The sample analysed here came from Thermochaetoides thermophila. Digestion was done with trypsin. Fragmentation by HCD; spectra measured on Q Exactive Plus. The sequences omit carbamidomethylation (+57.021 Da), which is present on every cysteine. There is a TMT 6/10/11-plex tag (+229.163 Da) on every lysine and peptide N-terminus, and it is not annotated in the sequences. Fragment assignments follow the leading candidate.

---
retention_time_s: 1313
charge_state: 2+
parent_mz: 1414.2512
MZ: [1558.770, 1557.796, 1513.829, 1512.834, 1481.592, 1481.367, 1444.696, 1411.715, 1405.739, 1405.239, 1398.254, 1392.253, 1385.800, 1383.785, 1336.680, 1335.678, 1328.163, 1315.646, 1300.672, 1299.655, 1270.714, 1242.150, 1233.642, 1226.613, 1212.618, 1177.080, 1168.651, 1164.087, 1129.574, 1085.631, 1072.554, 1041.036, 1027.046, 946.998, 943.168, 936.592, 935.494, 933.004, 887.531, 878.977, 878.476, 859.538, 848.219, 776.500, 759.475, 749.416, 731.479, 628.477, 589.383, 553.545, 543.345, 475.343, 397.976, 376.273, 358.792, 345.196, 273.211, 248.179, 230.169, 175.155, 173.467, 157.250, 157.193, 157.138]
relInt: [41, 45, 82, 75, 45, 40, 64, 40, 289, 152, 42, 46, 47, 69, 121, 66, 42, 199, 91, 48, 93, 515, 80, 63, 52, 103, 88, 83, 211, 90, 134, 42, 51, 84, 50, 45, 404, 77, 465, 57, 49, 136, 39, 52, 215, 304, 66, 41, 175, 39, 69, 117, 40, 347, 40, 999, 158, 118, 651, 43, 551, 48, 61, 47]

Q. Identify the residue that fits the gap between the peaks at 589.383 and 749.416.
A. The peaks are 160.033 apart, matching cysteine (C) with carbamidomethylation with residue mass 160.031.

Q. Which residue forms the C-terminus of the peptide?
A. Lysine (K).

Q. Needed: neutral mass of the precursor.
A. 2826.488 Da, where the mass equals 2 times (m/z − 1.00728).

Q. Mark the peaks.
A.
  376.27 y1
  475.34 y2
  589.38 y3
  749.42 y4
  935.49 y5
  1072.55 y6
  1129.57 y7
  1315.65 y8
  1444.70 y9
  1242.15 y17^2
  345.20 b1
  759.48 b3
  887.53 b4
  1085.63 b6
  1270.71 b8
  1383.79 b9
  1512.83 b10
  878.48 b12^2
  947.00 b13^2
  1177.08 b16^2
  1226.61 b17^2
  1233.64 y17-NH3^2
  731.48 a3
  859.54 a4
  1405.24 precursor-H2O^2
  1405.74 precursor-NH3^2
  543.35 internal GKQ
  230.17 cleaved tag
  878.98 b12^2 13C
  1513.83 b10 13C

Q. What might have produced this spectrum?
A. N(deam)GKQPTGQLEWGHWCNVK [99%]